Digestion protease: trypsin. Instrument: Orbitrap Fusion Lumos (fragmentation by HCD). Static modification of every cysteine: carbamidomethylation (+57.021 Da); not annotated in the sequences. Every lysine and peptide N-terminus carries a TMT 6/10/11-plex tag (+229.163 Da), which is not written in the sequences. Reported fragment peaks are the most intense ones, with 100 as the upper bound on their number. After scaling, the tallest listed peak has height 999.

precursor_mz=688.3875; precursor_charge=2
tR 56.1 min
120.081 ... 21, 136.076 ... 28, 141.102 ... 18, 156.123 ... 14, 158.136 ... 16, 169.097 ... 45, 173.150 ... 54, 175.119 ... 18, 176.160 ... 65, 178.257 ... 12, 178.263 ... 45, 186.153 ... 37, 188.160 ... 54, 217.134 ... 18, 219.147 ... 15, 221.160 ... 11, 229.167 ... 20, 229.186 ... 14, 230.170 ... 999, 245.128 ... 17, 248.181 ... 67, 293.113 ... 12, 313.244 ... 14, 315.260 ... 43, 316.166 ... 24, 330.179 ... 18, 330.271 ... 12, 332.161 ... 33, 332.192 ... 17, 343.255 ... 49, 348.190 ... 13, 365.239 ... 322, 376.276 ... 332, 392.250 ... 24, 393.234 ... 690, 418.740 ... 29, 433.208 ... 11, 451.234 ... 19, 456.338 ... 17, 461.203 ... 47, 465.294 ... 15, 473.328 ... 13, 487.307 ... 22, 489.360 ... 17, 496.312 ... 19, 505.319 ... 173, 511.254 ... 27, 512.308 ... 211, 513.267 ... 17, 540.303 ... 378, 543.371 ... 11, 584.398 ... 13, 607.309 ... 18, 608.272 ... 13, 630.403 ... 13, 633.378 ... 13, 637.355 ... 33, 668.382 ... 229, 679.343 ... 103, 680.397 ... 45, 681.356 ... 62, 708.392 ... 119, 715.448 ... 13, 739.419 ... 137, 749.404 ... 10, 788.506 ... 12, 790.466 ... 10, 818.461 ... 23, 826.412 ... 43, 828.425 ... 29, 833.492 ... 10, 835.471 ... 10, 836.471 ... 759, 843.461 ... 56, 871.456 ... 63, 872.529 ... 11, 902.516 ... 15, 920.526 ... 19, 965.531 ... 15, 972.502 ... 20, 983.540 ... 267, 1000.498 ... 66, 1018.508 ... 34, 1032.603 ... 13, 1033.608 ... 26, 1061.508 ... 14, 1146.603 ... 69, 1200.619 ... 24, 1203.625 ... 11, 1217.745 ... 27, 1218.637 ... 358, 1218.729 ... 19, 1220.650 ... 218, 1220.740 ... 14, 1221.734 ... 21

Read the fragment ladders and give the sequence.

For the precursor at m/z 688.3875 in charge state 2+, the neutral mass is 1374.760 Da.

y series read C-terminus first; origin at water plus a proton (19.018):
y1 376.276: +357.258 = K(+229.16)
y2 505.319: +129.043 = E
y3 668.382: +163.063 = Y
y4 739.419: +71.037 = A
y5 836.471: +97.052 = P
y6 983.540: +147.069 = F
The gap from the last y ion to the whole peptide (MH+) is 392.23, which corresponds to Y with the terminal +229.16

From a start of one proton (1.007), the b ions read from the N-terminal end:
b1 393.234: +392.227 = Y with the terminal +229.16
b2 540.303: +147.069 = F
b3 637.355: +97.052 = P
b4 708.392: +71.037 = A
b5 871.456: +163.064 = Y
b6 1000.498: +129.042 = E
From the end of the b ladder to the whole peptide (MH+, less water): 357.26 = K(+229.16)

The match is YFPAYEK (calculated mass 1374.759 Da).

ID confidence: almost certain
Ions assigned:
y1: 376.276
y2: 505.319
y3: 668.382
y4: 739.419
y5: 836.471
y5(2+): 418.740
y6: 983.540
b1: 393.234
b2: 540.303
b3: 637.355
b4: 708.392
b5: 871.456
b6: 1000.498
y2-H2O: 487.307
y5-H2O: 818.461
y6-H2O: 965.531
a1: 365.239
a2: 512.308
a4: 680.397
a5: 843.461
a6: 972.502
int. PA-CO: 141.102
int. PA: 169.097
int. FP-CO: 217.134
int. FP: 245.128
int. YE: 293.113
int. FPA: 316.166
int. PAY: 332.161
int. PAYE: 461.203
imm F: 120.081
imm Y: 136.076
whole tag: 230.170
Likely co-fragmented peptide: IISSIEQK (2+, m/z 688.43): b2 456.338, b3 543.371, b4 630.403, y3 633.378, y5 833.492, b6 872.529, y6 920.526, y7 1033.608